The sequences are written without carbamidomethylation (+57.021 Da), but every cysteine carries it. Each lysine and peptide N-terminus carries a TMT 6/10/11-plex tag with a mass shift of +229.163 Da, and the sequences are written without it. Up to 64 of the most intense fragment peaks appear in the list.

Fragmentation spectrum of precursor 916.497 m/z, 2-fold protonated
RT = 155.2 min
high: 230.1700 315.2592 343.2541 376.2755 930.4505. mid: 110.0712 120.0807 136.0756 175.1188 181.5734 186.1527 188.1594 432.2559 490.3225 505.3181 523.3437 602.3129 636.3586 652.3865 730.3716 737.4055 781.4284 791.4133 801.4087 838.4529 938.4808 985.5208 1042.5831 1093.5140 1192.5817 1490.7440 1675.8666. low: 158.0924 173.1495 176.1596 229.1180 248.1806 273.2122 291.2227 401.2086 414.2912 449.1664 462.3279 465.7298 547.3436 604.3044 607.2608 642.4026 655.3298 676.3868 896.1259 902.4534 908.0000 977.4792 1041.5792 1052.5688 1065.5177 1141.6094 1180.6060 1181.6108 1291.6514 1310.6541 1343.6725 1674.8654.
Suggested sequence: IFGEDFIEQ[+0.9840]FK
Estimated confidence: 99%
PTMs: deamidation on Q9
Molecular formula: C82[13C]8H132N14[15N]2O24
Theoretical neutral mass: 1830.9809 Da
Intensity explained: 51%
Cleavages seen: 10 of 10
Protein: Heat shock 70 kDa protein 12A (Hspa12a, Q8K0U4)
Position in protein: 362-372
Organism: Mus musculus
Fragment ions: imm. F (120.0807); intact tag (230.1700); a1 (315.2592); b1 (343.2541); y1 (376.2755); int. FGED (449.1664); a2 (462.3279); b2 (490.3225); y2 (523.3437); b3 (547.3436); y3 (652.3865); b4 (676.3868); y4 (781.4284); b5 (791.4133); b6 (938.4808); y6 (1041.5792); y6 13C (1042.5831); b8 (1180.6060); b8 13C (1181.6108); b9-H2O (1291.6514)

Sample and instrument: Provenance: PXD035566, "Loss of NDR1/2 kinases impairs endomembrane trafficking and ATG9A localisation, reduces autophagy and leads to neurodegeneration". The sample comes from Mus musculus. Conditions of this sample: strain: C57BL/6J background; material: hippocampus; time: postnatal day 20; extract: total proteome (phospho-enrichment flow-through), high-pH reversed-phase fraction; tmt mix: 5 control and 5 Ndr1/2 double knockout hippocampi; fraction: high-pH fraction 4. Proteolysis was carried out with trypsin. Tandem mass spectra were obtained on Orbitrap Eclipse by means of HCD fragmentation.